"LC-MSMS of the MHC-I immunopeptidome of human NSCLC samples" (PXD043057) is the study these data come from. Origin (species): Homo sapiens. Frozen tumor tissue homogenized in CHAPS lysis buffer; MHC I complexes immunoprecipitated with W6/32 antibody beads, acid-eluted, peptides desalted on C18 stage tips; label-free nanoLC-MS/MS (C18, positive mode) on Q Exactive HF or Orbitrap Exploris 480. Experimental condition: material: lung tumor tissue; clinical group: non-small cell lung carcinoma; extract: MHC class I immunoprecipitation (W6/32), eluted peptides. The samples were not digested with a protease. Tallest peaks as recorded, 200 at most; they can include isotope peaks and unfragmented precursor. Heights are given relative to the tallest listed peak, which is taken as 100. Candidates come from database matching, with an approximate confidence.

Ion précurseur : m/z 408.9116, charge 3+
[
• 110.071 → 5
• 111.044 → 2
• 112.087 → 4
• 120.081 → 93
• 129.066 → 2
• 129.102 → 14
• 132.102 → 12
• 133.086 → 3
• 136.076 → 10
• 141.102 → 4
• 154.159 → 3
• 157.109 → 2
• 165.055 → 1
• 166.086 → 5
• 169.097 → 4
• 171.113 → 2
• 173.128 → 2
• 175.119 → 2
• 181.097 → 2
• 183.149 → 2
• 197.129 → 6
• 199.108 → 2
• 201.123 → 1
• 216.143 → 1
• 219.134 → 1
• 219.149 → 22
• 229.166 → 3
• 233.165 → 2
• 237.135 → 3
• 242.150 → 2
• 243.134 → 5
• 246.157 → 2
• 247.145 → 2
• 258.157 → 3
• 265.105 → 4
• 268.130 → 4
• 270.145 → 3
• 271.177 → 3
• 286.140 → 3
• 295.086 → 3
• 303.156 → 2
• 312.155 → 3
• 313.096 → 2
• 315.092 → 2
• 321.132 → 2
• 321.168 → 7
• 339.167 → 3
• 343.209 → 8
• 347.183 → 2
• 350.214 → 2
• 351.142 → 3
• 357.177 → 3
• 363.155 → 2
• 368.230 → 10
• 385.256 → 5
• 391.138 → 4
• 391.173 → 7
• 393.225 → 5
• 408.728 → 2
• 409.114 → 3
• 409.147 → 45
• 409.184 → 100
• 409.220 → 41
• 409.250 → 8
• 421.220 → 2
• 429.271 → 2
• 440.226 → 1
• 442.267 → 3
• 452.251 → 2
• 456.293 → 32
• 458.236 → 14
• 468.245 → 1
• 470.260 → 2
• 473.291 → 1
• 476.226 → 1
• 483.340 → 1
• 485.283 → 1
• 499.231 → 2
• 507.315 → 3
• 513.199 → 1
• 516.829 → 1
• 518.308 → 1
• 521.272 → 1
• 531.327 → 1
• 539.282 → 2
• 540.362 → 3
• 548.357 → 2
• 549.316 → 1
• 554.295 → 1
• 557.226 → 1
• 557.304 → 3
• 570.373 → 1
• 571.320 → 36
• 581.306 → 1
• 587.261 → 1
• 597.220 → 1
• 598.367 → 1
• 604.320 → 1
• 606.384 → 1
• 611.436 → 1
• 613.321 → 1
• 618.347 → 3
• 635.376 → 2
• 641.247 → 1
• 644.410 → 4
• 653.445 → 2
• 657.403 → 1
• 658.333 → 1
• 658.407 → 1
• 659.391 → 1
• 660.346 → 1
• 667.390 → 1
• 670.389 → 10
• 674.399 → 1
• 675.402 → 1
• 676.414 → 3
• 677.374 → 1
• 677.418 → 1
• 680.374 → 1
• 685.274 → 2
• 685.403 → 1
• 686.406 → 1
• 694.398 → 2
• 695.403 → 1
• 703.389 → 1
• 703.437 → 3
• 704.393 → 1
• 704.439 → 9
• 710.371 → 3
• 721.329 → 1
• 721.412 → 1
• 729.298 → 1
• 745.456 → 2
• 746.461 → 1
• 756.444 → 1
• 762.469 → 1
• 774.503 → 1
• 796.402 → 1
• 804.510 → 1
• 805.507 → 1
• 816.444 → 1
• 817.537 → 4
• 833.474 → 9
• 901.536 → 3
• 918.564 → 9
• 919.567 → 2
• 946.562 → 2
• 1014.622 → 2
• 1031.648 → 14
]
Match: RTYKQRLLF (confidence 99%)
Modified residues: none | Chemical formula: C57H93N17O13 | Intensity explained: 21% | Bond coverage: 7 of 8 | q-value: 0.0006 | Protein: Protein PHTF2 (PHTF2, Q8N3S3) | Location: 576-584 | Order not shown by the fragments: R1-T2
Fragment annotation:
112.087  imm R-17
120.081  imm F
136.076  imm Y
166.086  y1
258.157  b2
393.225  a3
421.220  b3
521.272  int. TYKQ
531.327  y4-17
548.357  y4
549.316  b4
659.391  y5-17
660.346  b5-17
676.414  y5
677.374  b5
677.418  y5 iso1
804.510  y6
805.507  y6 iso1
816.444  b6-17
833.474  b6
918.564  a7
919.567  a7 iso1
946.562  b7